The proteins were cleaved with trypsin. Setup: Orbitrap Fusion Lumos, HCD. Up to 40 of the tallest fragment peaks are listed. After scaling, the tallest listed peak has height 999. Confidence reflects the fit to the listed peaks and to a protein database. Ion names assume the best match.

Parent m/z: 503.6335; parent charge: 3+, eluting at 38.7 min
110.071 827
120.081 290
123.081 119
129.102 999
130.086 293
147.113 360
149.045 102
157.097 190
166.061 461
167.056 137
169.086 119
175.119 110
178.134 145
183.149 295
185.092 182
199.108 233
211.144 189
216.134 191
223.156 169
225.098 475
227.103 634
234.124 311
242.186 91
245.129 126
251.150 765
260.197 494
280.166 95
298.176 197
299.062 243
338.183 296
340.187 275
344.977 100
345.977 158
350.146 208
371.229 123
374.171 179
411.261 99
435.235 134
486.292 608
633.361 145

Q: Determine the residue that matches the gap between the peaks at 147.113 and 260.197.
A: Spacing 113.084 -> leucine or isoleucine (L/I), residue mass 113.084.

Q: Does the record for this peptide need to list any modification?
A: Nope.

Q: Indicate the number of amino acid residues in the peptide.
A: 13 residues long.

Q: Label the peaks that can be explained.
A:
* 110.071 = H immonium
* 120.081 = F immonium
* 129.102 = y1-H2O
* 130.086 = y1-NH3
* 147.113 = y1
* 157.097 = SP-CO internal
* 183.149 = PI-CO internal
* 185.092 = SP internal
* 199.108 = PE-CO internal
* 211.144 = PI internal
* 216.134 = SK internal
* 223.156 = a2
* 225.098 = HS internal
* 227.103 = PE internal
* 242.186 = y2-H2O
* 245.129 = FP internal
* 251.150 = b2
* 260.197 = y2
* 280.166 = SPI-H2O internal
* 298.176 = SPI internal
* 338.183 = b3
* 340.187 = PEL internal
* 371.229 = y3-H2O
* 374.171 = FPE internal
* 411.261 = SPIL internal
* 435.235 = b4
* 486.292 = y4
* 633.361 = y5

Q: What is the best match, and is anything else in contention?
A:
- IHSPILSKFPELK [99%]

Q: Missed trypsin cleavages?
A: The enzyme failed to cut after K8, giving a count of 1.